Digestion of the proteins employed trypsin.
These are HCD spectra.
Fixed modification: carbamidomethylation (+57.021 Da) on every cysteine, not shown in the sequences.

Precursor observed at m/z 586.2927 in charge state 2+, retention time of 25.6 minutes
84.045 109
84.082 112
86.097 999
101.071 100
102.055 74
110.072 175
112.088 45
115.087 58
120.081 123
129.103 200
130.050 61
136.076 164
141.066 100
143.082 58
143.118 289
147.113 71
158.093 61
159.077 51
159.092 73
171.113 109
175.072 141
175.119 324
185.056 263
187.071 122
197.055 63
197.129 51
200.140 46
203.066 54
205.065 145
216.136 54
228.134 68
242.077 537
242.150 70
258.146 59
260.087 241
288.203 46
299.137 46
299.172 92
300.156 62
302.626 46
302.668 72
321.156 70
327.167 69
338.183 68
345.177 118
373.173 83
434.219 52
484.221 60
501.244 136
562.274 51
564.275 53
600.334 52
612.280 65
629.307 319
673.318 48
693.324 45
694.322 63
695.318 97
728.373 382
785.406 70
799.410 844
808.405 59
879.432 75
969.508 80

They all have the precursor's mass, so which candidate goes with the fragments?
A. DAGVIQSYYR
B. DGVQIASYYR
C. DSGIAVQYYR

Candidate C. Matched b and y ions by option: 4 for A, 3 for B and 10 for C.

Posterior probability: 0.99
Annotation: 86.097 imm L/I, 799.410 y6, 242.077 b3-H2O, 728.373 y5, 175.119 y1, 629.307 y4, 143.118 internal-GI-CO, 185.056 b2-H2O, 260.087 b3, 136.076 imm Y, 175.072 a2, 501.244 y3, 345.177 a4, 171.113 internal-GI, 84.045 imm Q-NH3, 101.071 imm Q, 299.172 internal-AVQ, 373.173 b4, 969.508 y8, 321.156 y2-NH3, 242.150 internal-GIA, 338.183 y2, 228.134 internal-VQ, 612.280 y4-NH3, 158.093 y1-NH3, 484.221 y3-NH3, 258.146 internal-SGI, 203.066 b2, 200.140 internal-VQ-CO, 112.088 imm R-NH3